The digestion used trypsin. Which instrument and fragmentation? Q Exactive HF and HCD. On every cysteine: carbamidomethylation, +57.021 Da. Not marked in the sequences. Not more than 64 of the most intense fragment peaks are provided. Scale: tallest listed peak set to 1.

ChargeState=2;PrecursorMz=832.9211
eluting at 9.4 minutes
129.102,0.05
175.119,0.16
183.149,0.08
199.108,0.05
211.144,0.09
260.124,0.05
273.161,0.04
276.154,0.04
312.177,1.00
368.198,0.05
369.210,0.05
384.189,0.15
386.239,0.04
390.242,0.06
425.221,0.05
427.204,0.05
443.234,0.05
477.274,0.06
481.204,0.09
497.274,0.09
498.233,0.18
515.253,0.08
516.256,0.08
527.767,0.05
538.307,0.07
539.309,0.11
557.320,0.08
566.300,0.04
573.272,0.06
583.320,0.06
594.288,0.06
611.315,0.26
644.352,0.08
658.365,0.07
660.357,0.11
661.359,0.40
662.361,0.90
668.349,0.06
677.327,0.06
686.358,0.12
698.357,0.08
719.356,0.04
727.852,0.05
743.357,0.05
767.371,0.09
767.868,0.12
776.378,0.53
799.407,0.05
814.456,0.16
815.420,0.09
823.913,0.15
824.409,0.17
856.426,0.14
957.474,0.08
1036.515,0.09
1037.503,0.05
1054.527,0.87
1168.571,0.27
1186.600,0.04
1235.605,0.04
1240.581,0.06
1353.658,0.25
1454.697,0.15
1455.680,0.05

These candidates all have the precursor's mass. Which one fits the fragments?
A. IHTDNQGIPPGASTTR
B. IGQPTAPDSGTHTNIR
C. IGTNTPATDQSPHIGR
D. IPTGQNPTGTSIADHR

Answer: D
b and y ions with a match: 2 for A, 5 for B, 2 for C and 18 for D.

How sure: very high, 99%
Identified fragments: {"175.119": "y_1", "312.177": "y_2", "427.204": "y_3", "698.357": "y_6", "799.407": "y_7", "856.426": "y_8", "957.474": "y_9", "527.767": "y_10++", "1168.571": "y_11", "677.327": "y_13++", "1454.697": "y_14", "727.852": "y_14++", "776.378": "y_15++", "211.144": "b_2", "369.210": "b_4", "497.274": "b_5", "611.315": "b_6", "1353.658": "b_14", "767.371": "y_15-H2O++", "767.868": "y_15-NH3++", "594.288": "b_6-NH3", "183.149": "a_2", "583.320": "a_6", "823.913": "p-H2O++", "824.409": "p-NH3++", "199.108": "internal PT", "260.124": "internal TGT", "384.189": "internal PTGQ", "498.233": "internal PTGQN"}